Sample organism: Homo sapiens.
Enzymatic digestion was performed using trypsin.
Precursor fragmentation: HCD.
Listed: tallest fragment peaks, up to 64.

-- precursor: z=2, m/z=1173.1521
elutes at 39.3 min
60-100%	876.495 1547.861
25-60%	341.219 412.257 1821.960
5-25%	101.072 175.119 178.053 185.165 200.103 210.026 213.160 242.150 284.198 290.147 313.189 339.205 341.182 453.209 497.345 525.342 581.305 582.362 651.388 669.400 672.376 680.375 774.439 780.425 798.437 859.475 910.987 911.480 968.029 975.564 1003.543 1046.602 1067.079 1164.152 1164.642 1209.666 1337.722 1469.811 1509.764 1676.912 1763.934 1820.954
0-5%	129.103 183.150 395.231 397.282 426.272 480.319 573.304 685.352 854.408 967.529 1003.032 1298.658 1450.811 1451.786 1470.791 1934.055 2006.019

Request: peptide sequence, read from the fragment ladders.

Since the precursor at m/z 1173.1521 has charge 2+, its neutral mass is 2344.290 Da.

Starting from water plus a proton (19.018), the y series reads from the C-terminus:
y1 175.119: +156.101 = R
y2 290.147: +115.028 = D
y3 453.209: +163.062 = Y
y4 581.305: +128.096 = K
y5 680.375: +99.070 = V
y7 876.495: +196.120 = a gap that may be P + V (this step gives no order)
y8 975.564: +99.069 = V
y9 1046.602: +71.038 = A
y10 1209.666: +163.064 = Y
y11 1337.722: +128.056 = Q
y12 1450.811: +113.089 = L/I
y13 1547.861: +97.050 = P
y14 1676.912: +129.051 = E
y15 1763.934: +87.022 = S
y16 1820.954: +57.020 = G
y17 1934.055: +113.101 = L/I
What is left from the last y ion to MH+: 411.24 = a gap (residues unknown)

For the b series, read from the N-terminus and start from a proton (1.007):
b2 213.160: +212.153 = a gap that may be L/I + V (this step gives no order)
b3 341.219: +128.059 = Q
b4 412.257: +71.038 = A
b5 525.342: +113.085 = L/I
b6 582.362: +57.020 = G
b7 669.400: +87.038 = S
b8 798.437: +129.037 = E
b 1469.811: +671.374 = a gap (residues unknown)

Result: [212.153 Da]QALGSEPLQYAV[196.120 Da]VKYDR, incomplete where a mass is shown. L is written for L/I.

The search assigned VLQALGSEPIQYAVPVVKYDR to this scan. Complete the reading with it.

VL weighs 212.152, for the gap of 212.153.
PV weighs 196.121, for the gap of 196.120.
Peptide mass: 2344.279 Da (calculated).

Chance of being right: 99%
Ions assigned: y1 = 175.119, y2 = 290.147, y3 = 453.209, y4 = 581.305, y5 = 680.375, y7 = 876.495, y8 = 975.564, y9 = 1046.602, y10 = 1209.666, y11 = 1337.722, y12 = 1450.811, y13 = 1547.861, y13 2+ = 774.439, y14 = 1676.912, y15 = 1763.934, y16 = 1820.954, y16 2+ = 910.987, y17 = 1934.055, y17 2+ = 967.529, y19 2+ = 1067.079, b2 = 213.160, b3 = 341.219, b4 = 412.257, b5 = 525.342, b6 = 582.362, b7 = 669.400, b8 = 798.437, b14 = 1469.811, y7-NH3 = 859.475, b4-NH3 = 395.231, b7-H2O = 651.388, b8-H2O = 780.425, b14-H2O = 1451.786, a2 = 185.165, a5 = 497.345, precursor-H2O 2+ = 1164.152, precursor-NH3 2+ = 1164.642, int. QA = 200.103, int. LQ = 242.150, int. LQA = 313.189, int. PIQ = 339.205, int. LQAL = 426.272, int. PIQYA = 573.304, int. PIQYAV = 672.376, imm Q = 101.072, y16 2+ iso1 = 911.480, y17 2+ iso1 = 968.029, y16 iso1 = 1821.960